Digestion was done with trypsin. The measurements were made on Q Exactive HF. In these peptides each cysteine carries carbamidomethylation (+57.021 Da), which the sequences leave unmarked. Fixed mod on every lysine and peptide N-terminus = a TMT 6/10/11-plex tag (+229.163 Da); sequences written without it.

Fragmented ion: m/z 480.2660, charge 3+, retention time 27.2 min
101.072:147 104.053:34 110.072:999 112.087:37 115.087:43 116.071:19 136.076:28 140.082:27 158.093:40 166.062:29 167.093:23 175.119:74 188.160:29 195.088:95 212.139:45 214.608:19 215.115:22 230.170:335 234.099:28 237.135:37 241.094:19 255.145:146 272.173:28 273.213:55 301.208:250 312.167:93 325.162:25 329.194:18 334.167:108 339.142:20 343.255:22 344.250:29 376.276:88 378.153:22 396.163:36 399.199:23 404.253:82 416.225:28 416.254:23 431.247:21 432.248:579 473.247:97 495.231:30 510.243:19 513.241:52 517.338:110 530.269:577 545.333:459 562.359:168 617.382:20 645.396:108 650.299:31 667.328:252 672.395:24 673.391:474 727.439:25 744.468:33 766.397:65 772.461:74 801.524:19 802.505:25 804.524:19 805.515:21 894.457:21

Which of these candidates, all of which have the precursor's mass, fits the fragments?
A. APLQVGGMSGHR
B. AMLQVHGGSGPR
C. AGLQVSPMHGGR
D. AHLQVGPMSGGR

Select B (AMLQVHGGSGPR). Count the b and y ions that match: 2 for A, 15 for B, 2 for C and 2 for D.

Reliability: firm, 99%
Labelled peaks: 101.07 imm. Q; 104.05 imm. M; 110.07 imm. H; 112.09 imm. R-17; 158.09 y1-17; 167.09 internal HG-28; 175.12 y1; 195.09 internal HG; 230.17 tag ion; 237.14 internal VH; 255.15 y2-17; 272.17 y2; 273.21 a1; 301.21 b1; 312.17 y3-17; 325.16 y7-18^2+; 329.19 y3; 334.17 y7^2+; 339.14 internal HGGS; 399.20 y4-17; 404.25 a2; 416.23 y4; 432.25 b2; 473.25 y5; 513.24 y6-17; 517.34 a3; 530.27 y6; 545.33 b3; 645.40 a4; 650.30 y7-17; 667.33 y7; 673.39 b4; 744.47 a5; 766.40 y8; 772.46 b5; 894.46 y9